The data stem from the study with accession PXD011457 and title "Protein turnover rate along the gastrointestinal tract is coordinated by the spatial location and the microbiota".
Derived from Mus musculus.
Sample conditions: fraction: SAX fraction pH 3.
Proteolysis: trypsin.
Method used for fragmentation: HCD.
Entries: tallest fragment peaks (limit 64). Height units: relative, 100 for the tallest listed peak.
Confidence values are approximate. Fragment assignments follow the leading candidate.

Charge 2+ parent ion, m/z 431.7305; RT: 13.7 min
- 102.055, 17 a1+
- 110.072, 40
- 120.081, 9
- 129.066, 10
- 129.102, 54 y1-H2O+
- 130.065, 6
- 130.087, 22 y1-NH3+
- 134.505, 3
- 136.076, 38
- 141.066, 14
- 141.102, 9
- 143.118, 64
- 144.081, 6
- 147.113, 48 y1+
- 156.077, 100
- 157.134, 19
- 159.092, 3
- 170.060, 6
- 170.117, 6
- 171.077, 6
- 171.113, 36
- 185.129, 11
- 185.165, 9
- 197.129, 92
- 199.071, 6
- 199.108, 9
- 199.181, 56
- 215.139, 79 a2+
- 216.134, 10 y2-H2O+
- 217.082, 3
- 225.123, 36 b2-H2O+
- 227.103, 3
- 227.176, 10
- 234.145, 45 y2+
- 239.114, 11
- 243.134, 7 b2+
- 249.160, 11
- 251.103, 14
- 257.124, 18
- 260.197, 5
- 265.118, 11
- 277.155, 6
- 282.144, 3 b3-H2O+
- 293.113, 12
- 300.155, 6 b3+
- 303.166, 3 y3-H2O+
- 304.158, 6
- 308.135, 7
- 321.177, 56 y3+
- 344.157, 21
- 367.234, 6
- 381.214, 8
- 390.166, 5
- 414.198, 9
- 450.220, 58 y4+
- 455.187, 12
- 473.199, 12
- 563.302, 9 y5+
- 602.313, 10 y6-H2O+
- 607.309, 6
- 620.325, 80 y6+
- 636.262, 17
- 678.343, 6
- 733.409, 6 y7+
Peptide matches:
1. ELGLESSK	confident
Monoisotopic mass: 861.4444 Da; Cleavages seen: 7 of 7; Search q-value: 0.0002; Taxon: Mus musculus